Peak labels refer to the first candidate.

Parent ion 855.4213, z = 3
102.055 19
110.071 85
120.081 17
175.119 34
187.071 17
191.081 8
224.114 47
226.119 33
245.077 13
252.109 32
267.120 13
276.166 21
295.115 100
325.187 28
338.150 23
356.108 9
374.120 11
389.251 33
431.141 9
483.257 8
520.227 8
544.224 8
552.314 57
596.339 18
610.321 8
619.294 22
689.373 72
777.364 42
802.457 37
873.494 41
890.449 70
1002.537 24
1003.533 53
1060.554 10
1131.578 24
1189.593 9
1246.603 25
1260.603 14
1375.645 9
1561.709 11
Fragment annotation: imm E at 102.055, imm H at 110.071, y1 at 175.119, internal GE at 187.071, internal PQ at 226.119, internal ED at 245.077, a2 at 267.120, y2 at 276.166, b2 at 295.115, internal PQV at 325.187, internal EED-H2O at 356.108, internal EED at 374.120, y3 at 389.251, internal GEED at 431.141, internal PQVSA at 483.257, b4 at 520.227, y4 at 552.314, internal PQVSAL at 596.339, b5 at 619.294, y5 at 689.373, b7 at 777.364, y6 at 802.457, y7 at 873.494, b8 at 890.449, y8 at 1002.537, b9 at 1003.533, b10 at 1060.554, y9 at 1131.578, b11 at 1189.593, y10 at 1246.603, y11 at 1375.645, y13 at 1561.709
Sequence: [Carbamyl]-NHPQVSALLGEEDEEALHYLTR - confident, 99%
Mods: carbamylation on the N-terminus; Molecular formula: C110H170N32O39; Precursor error: +4.6 ppm; Explained intensity: 86%; Species: Homo sapiens; Measured neutral mass: 2563.242 Da

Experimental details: organism=Homo sapiens. Sample details: clinical group: histologically normal; time: adult; material: monocytes; extract: basic reversed-phase peptide fractionation; method: basic reversed-phase fractionation, LTQ Orbitrap Velos; fraction: 05. These are HCD spectra.